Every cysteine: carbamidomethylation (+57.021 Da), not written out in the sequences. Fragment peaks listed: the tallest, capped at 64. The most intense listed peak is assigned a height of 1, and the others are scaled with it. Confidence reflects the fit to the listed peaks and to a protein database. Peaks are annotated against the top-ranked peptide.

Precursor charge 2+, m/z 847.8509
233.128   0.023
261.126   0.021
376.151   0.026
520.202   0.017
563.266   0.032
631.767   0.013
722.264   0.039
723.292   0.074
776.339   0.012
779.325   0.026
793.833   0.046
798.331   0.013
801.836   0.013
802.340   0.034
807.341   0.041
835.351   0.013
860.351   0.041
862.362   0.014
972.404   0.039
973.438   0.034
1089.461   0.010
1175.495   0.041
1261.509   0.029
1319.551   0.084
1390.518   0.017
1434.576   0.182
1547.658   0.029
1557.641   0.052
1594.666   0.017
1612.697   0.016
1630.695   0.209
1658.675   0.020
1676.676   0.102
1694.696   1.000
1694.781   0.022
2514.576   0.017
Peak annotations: 563.266 -> y5, 723.292 -> y6, 860.351 -> y7, 973.438 -> y8, 1175.495 -> y10, 631.767 -> y11++, 1319.551 -> y12, 1434.576 -> y13, 1547.658 -> y14, 261.126 -> b2, 376.151 -> b3, 520.202 -> b5, 722.264 -> b7, 835.351 -> b8, 972.404 -> b9, 1390.518 -> b12, 233.128 -> a2, 1694.696 -> p
Matches:
  M(+15.99)IDGSSDIHCEETGK (prob. 0.99)
Chemical formula: C66H107N19O29S2
Calculated monoisotopic mass: 1693.6924 Da
Observed mass: 1693.687 Da

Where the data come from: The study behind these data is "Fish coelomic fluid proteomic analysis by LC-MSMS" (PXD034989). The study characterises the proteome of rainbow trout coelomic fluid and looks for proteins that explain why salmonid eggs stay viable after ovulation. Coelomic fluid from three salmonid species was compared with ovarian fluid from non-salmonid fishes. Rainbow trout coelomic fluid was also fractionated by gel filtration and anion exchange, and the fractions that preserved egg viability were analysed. Proteins were digested with trypsin. Acquired on timsTOF Pro.